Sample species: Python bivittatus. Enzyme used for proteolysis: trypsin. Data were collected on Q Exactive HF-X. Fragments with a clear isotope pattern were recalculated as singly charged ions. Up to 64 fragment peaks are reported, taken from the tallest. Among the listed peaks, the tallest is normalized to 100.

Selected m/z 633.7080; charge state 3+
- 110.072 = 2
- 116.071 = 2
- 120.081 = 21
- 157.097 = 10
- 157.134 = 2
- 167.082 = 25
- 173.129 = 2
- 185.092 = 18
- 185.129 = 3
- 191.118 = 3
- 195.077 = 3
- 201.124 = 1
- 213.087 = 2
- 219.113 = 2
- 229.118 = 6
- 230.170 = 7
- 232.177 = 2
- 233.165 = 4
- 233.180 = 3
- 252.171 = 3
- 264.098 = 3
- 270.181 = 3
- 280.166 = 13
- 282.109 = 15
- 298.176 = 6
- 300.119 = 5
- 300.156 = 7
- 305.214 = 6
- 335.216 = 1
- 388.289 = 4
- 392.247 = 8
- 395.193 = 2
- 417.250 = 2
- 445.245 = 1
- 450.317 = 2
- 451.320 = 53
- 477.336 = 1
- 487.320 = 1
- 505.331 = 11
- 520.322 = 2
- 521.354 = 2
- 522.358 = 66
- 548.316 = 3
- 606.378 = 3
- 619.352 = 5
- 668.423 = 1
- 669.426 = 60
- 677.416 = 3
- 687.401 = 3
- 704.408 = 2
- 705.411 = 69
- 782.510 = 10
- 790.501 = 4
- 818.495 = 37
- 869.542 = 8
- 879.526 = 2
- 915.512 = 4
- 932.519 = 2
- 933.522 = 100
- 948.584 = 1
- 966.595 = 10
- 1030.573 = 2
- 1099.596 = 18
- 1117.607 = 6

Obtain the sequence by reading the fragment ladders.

The precursor m/z of 633.7080 at charge 3+ translates to a neutral mass of 1898.102 Da.

y series, read from the C-terminus, beginning at water plus a proton (19.018):
y1 451.320: +432.302 = K(+304.21)
y2 522.358: +71.038 = A
y3 669.426: +147.068 = F
y4 782.510: +113.084 = L/I
y5 869.542: +87.032 = S
y6 966.595: +97.053 = P
Last y -> MH+ (whole peptide): 932.51 = residues not identified by this step

The b series goes from the N-terminus, and its starting value is a proton (1.007):
b1 392.247: +391.240 = S with the terminal +304.21
b2 505.331: +113.084 = L/I
b4 705.411: +200.080 = tentatively A + E, order unknown
b5 818.495: +113.084 = L/I
b6 933.522: +115.027 = D
b7 1030.573: +97.051 = P
b8 1117.607: +87.034 = S

From these steps alone: [+304.2071]-SL<gap 200.080>LDPSLFAK[+304.2071]. Each L may be isoleucine.

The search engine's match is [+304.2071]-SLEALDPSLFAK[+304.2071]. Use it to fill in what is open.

200.080: EA, 200.080 by calculation
Peptide mass: 1898.101 Da (calculated).

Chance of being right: 99%
Peak labels:
imm F 120.081
int. PS-CO 157.097
int. AL-CO 157.134
int. PS-H2O 167.082
int. SL-CO 173.129
int. PS 185.092
int. AL 185.129
int. FA-CO 191.118
int. SL 201.124
int. DP 213.087
int. FA 219.113
int. LD 229.118
int. PSL-H2O 280.166
int. DPS-H2O 282.109
int. PSL 298.176
int. DPS 300.119
int. ALD 300.156
intact tag 305.214
y(3)^2 335.216
b(1) 392.247
int. PSLF 445.245
y(1) 451.320
a(2) 477.336
b(2)-H2O 487.320
b(2) 505.331
y(2) 522.358
a(3) 606.378
y(3) 669.426
a(4) 677.416
b(4)-H2O 687.401
b(4) 705.411
y(4) 782.510
a(5) 790.501
b(5) 818.495
y(5) 869.542
b(6)-H2O 915.512
b(6) 933.522
y(6)-H2O 948.584
y(6) 966.595
b(7) 1030.573
b(8)-H2O 1099.596
b(8) 1117.607